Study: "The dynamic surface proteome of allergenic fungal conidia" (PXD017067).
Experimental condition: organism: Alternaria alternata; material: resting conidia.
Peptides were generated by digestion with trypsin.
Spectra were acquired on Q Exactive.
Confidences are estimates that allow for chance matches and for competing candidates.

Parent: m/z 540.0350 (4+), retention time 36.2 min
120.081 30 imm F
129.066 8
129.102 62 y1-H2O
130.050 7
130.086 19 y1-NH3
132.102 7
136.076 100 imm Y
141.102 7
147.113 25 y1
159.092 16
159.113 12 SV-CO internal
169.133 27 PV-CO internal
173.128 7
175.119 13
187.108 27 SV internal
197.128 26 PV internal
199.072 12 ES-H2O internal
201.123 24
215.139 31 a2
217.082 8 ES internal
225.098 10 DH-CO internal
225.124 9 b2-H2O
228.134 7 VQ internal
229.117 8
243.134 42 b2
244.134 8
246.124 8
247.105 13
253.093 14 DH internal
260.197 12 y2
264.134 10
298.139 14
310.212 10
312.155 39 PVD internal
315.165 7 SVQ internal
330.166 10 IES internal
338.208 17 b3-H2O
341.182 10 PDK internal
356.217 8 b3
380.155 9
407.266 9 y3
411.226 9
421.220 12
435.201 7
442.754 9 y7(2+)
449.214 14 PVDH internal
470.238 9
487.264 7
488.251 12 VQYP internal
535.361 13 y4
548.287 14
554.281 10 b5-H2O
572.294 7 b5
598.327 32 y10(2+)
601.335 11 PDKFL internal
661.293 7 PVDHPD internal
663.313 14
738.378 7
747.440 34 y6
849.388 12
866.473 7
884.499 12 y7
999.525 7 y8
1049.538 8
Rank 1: ELIESVQYPVDHPDKFLK
Conf.: very strong
Modifications: none
Chemical formula: C100H153N23O30
Error: -2.1 ppm
Bond coverage: 11 of 17
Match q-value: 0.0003
From protein: AAA ATPase (AA0117_g7251, A0A177DV76)
Position in protein: 506-523
Measured neutral mass: 2156.111 Da
Order not shown by the fragments: E1-L2, E4-S5, V6-Y8, P9-V10, P13-D14